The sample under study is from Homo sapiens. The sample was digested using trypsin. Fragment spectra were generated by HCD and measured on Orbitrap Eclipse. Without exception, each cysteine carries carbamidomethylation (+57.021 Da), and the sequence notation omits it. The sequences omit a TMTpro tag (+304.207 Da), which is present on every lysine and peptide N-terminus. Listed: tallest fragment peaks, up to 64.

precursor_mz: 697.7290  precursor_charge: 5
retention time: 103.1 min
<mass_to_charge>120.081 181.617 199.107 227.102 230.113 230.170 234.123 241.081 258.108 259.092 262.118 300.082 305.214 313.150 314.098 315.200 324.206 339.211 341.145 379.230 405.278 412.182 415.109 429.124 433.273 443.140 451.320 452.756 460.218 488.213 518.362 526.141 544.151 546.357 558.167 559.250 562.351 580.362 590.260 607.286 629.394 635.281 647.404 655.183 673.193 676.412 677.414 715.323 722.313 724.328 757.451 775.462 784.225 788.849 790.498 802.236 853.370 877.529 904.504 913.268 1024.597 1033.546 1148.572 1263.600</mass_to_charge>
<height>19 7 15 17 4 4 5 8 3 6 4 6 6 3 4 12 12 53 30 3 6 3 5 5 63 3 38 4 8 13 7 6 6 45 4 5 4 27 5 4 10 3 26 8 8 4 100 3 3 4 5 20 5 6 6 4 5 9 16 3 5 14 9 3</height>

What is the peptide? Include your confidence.
* QITQEEDDS(ph)DEEVAPENFFSLPEK | near certain, 99%

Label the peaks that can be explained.
120.081 imm F, 199.107 PE-28 internal, 227.102 PE internal, 230.113 TQ internal, 234.123 NF-28 internal, 241.081 EE-18 internal, 258.108 QE internal, 259.092 EE internal, 262.118 NF internal, 305.214 cleaved tag, 339.211 y3^2, 341.145 PEN internal, 405.278 a1, 412.182 APEN internal, 433.273 b1, 451.320 y1, 488.213 PENF internal, 518.362 a2, 546.357 b2, 562.351 y2-18, 580.362 y2, 629.394 b3-18, 635.281 PENFF internal, 647.404 b3, 677.414 y3, 722.313 PENFFS internal, 757.451 b4-18, 775.462 b4, 790.498 y4, 877.529 y5, 904.504 b5, 1024.597 y6, 1033.546 b6, 1148.572 b7, 1263.600 b8

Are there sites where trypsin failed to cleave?
No.